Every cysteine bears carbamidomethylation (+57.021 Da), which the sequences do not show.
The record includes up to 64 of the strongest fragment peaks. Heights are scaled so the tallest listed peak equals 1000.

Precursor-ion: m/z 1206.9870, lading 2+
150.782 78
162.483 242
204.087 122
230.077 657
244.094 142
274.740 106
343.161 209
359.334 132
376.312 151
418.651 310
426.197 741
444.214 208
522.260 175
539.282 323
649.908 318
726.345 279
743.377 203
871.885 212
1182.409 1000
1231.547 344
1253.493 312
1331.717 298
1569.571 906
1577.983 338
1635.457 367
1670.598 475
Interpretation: DNLTLWTSDNAPDEAEAGDGGEN with a sodium ion in place of a proton (+21.982 Da); the site is not settled (prob. 0.40)
Measured neutral mass: 2411.959 Da
Peaks accounted for: 230.077 b2, 244.094 y2-18, 343.161 b3, 426.197 b4-18, 444.214 b4, 539.282 b5-18, 726.345 b6-17, 743.377 b6, 1182.409 y12, 1231.547 b11, 1569.571 y16, 1670.598 y17

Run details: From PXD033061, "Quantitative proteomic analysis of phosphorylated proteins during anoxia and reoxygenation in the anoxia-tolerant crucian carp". Sample species: Carassius carassius. Digestion of the proteins employed trypsin. Instrument of acquisition: Q Exactive.